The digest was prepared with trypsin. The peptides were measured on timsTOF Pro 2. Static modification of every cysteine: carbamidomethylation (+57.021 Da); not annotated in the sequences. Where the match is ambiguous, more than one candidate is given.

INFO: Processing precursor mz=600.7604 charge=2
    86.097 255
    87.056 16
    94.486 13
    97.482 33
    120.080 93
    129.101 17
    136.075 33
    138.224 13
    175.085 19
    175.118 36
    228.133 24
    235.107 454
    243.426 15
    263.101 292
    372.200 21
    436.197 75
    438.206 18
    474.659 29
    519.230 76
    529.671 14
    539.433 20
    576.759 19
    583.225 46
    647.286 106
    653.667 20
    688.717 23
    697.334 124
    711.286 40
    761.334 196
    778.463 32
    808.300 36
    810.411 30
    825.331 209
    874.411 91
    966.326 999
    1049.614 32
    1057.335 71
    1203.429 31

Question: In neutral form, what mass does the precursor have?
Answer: A neutral mass of 1199.506 Da follows from (m/z − 1.00728) × 2.

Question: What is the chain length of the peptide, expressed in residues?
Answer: The peptide has 9 residues.

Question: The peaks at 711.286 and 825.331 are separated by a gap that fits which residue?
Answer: The interval measures 114.045 and matches asparagine (N), residue mass 114.043.

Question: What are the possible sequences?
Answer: DFLNQM(ox)NM(ox)R
Probability correct: 99%
Alternative assignments: n/a

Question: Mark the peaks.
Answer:
  175.118 y(1)
  436.197 y(3)
  583.225 y(4)
  711.286 y(5)
  825.331 y(6)
  263.101 b(2)
  372.200 y(3)-CH4SO
  519.230 y(4)-CH4SO
  647.286 y(5)-CH4SO
  761.334 y(6)-CH4SO
  808.300 y(6)-NH3
  874.411 y(7)-CH4SO
  235.107 a(2)
  228.133 internal LN
  86.097 imm(L/I)
  87.056 imm(N)
  120.080 imm(F)